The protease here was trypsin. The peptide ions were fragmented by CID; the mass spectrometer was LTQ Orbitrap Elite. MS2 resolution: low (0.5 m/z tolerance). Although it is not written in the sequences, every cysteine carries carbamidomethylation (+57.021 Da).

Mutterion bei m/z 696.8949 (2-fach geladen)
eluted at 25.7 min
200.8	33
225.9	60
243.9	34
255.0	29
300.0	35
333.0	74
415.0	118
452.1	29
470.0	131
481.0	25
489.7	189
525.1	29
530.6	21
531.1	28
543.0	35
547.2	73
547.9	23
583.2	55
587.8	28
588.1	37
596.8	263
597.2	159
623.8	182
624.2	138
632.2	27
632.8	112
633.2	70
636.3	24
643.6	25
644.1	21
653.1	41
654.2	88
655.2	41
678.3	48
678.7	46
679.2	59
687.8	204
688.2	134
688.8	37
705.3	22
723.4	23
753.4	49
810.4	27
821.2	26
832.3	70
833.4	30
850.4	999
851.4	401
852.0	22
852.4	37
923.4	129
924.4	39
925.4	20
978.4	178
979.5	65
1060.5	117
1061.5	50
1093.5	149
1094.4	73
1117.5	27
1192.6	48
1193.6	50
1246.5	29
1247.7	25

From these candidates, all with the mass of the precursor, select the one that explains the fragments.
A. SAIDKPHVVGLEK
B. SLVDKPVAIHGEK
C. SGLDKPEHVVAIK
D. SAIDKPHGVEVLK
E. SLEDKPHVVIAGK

B
Match counts for b and y ions: 5 for A, 24 for B, 4 for C, 5 for D and 7 for E.

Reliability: near certain
Ion assignments: {"200.8": "b2", "300.0": "b3", "333.0": "y3", "415.0": "b4", "452.1": "y4-H2O", "470.0": "y4", "489.7": "y9 2+", "525.1": "b5-H2O", "543.0": "b5", "547.2": "y10 2+", "583.2": "y5", "596.8": "y11 2+", "623.8": "b12 2+", "636.3": "y6-H2O", "654.2": "y6", "655.2": "y6 M+1", "687.8": "precursor-H2O 2+", "753.4": "y7", "810.4": "b8", "832.3": "y8-H2O", "833.4": "y8-H2O M+1", "850.4": "y8", "851.4": "y8 M+1", "923.4": "b9", "924.4": "b9 M+1", "978.4": "y9", "979.5": "y9 M+1", "1060.5": "b10", "1061.5": "b10 M+1", "1093.5": "y10", "1094.4": "y10 M+1", "1117.5": "b11", "1192.6": "y11", "1246.5": "b12", "1247.7": "b12 M+1"}